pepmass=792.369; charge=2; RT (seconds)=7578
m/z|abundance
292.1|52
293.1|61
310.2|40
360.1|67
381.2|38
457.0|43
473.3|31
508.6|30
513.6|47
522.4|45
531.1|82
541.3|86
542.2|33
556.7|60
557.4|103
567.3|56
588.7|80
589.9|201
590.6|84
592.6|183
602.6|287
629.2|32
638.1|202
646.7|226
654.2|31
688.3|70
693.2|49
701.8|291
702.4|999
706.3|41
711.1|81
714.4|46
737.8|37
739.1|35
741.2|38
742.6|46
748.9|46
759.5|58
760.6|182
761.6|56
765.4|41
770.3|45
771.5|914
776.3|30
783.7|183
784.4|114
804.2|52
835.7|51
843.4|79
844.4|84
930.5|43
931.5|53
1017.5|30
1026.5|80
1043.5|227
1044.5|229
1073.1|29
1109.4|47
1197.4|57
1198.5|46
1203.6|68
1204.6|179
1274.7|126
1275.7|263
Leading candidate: [TMT6plex]-HAEFESLC[Carbamidomethyl]AQY
Posterior probability: 99%
Modified residues: a TMT 6/10/11-plex tag on the N-terminus and carbamidomethylation on C8
Chemical formula: C67[13C]4H103N16[15N]O22S
Bonds covered: 8 of 10
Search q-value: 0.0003
Source protein: Lipopolysaccharide-responsive and beige-like anchor protein (Lrba, A0A0G2JYR4)
Organism: Rattus norvegicus
Annotated peaks: y2-H2O at 292.1, y2-NH3 at 293.1, y2 at 310.2, y3 at 381.2, y4 at 541.3, y4 isotope at 542.2, b3 at 567.3, b8 2+ at 602.6, b9 2+ at 638.1, y5 at 654.2, b10 2+ at 701.8, b4 at 714.4, y6 at 741.2, parent-H2O 2+ at 783.7, b5 at 843.4, b6 at 930.5, y8 at 1017.5, b7 at 1043.5, b8 at 1203.6, b9 at 1274.7

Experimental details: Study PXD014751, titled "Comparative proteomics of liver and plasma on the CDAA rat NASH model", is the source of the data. This one is from Rattus norvegicus. Experimental condition: strain: Han Wistar (RjHan:WI); time: 12 weeks on diet; diet: CDAA and CSAA animals mixed in one TMT plex. For digestion, trypsin was used. Fragmentation: CID; instrument: Orbitrap Fusion Lumos. Fragments were measured at unit resolution, so match them within 0.5 m/z.